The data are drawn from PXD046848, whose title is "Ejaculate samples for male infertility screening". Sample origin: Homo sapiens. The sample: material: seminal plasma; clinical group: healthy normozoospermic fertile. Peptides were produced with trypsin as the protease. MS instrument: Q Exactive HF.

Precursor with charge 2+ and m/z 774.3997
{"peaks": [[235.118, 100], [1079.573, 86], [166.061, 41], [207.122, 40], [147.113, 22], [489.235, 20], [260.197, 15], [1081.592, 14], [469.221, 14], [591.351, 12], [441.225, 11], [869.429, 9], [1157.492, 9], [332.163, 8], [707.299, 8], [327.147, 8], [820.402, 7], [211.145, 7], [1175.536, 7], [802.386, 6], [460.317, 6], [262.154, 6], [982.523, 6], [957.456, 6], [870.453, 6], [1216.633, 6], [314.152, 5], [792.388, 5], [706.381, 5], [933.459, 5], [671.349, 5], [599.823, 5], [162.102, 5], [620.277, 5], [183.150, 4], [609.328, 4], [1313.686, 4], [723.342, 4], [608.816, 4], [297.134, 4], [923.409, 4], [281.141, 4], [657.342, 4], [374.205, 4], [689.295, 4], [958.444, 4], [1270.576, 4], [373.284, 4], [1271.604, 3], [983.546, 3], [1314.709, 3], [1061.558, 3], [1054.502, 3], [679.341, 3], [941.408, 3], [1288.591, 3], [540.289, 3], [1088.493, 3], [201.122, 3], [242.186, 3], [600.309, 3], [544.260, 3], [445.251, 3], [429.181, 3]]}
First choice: SFPHPLYDMSLLK, 99%
Mods: none
Formula: C73H110N16O19S
Calculated mass: 1546.7854 Da
Mass error: -0.3 ppm
Share of listed intensity explained: 73%
Bonds covered: 11 of 12
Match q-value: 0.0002
Protein: Prostate-specific antigen (KLK3, P07288)
Residues: 95-107
Taxon: Homo sapiens
Order taken from the database: S1-F2
Ions assigned: y1 (147.113), int PL-CO (183.150), int SL (201.122), int PH-CO (207.122), int PL (211.145), int PH (235.118), y2-H2O (242.186), y2 (260.197), b3-H2O (314.152), b3 (332.163), y3 (373.284), int PLY (374.205), a4 (441.225), y4 (460.317), b4 (469.221), int PLYD (489.235), y9 2+ (540.289), y5 (591.351), y10-H2O 2+ (599.823), y10-NH3 2+ (600.309), y10 2+ (608.816), int PLYDM (620.277), y11 2+ (657.342), y6 (706.381), int PHPLYD (723.342), y7 (869.429), b8 (957.456), y8 (982.523), y9-H2O (1061.558), y9 (1079.573), b9 (1088.493), b10-H2O (1157.492), b10 (1175.536), y10 (1216.633), b11-H2O (1270.576), b11 (1288.591), y11 (1313.686)